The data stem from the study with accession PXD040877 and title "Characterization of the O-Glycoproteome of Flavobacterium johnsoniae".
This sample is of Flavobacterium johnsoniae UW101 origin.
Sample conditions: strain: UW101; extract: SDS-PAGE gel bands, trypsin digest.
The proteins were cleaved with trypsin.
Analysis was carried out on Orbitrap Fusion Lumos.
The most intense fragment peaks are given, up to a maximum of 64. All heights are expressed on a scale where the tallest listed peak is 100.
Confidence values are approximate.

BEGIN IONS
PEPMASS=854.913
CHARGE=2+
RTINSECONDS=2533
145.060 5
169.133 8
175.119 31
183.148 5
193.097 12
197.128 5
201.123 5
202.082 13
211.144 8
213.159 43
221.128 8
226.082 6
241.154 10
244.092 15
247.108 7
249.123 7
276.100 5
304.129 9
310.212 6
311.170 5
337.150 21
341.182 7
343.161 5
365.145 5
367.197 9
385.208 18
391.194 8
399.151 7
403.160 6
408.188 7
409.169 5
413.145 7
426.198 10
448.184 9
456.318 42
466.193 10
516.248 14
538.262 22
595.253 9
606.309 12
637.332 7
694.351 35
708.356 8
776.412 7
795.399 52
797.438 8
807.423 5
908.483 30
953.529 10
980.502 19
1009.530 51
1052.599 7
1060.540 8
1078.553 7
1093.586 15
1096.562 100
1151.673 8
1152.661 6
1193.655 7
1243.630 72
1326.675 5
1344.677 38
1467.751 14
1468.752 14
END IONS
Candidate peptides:
* SGGYTFSTLTGVFTDR	confident, 99%
PTMs: none | Molecular formula: C76H113N19O26 | Theoretical neutral mass: 1707.8104 Da | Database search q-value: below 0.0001 | Taxon: Flavobacterium johnsoniae | Precursor neutral mass: 1707.811 Da | Order taken from the database: S1-G2, T14-D15
Assigned peaks:
175.119,y1 +R
391.194,y3 +TD
538.262,y4 +F
637.332,y5 +V
694.351,y6 +G
795.399,y7 +T
908.483,y8 +L
1009.530,y9 +T
1096.562,y10 +S
1243.630,y11 +F
1344.677,y12 +T
145.060,b2 +SG
202.082,b3 +G
365.145,b4 +Y
466.193,b5 +T
1078.553,y10-H2O
1326.675,y12-H2O
448.184,b5-H2O
595.253,b6-H2O
337.150,a4
221.128,internal TF-CO
249.123,internal TF